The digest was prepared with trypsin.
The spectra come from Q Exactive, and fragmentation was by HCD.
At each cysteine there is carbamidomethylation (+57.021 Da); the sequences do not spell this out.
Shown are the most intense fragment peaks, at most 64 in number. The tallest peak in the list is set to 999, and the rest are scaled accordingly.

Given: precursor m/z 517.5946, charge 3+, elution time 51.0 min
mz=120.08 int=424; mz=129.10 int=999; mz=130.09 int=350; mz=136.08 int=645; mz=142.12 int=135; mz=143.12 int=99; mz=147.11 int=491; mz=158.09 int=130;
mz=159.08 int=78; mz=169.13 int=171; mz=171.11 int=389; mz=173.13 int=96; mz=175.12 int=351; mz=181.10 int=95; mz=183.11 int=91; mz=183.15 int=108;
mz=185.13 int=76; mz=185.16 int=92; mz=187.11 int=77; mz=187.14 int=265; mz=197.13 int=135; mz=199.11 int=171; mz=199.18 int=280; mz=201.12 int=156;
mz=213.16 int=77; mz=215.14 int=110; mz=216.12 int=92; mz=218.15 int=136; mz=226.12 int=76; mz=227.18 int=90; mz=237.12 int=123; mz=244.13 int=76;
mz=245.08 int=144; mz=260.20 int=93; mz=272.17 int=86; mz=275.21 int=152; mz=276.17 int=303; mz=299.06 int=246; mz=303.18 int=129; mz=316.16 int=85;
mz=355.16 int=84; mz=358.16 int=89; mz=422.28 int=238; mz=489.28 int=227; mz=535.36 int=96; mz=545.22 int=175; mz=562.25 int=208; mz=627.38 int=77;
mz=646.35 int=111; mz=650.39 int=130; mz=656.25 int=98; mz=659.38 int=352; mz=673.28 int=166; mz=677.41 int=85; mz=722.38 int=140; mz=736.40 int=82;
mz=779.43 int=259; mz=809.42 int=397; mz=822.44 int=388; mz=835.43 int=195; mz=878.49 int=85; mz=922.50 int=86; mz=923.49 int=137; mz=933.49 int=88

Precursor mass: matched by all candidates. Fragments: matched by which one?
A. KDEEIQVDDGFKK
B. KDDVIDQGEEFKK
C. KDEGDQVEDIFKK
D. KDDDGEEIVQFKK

C. Counting the matched b and y ions gives 4 for A, 4 for B, 10 for C and 4 for D.

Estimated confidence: very strong
Fragment assignments: 120.08 imm(F); 129.10 y1-H2O+; 130.09 y1-NH3+; 147.11 y1+; 226.12 b2-H2O+; 244.13 b2+; 275.21 y2+; 355.16 b3-H2O+; 358.16 internal-EDI; 422.28 y3+; 535.36 y4+; 545.22 b5+; 650.39 y5+; 656.25 b6-NH3+; 673.28 b6+; 779.43 y6+; 878.49 y7+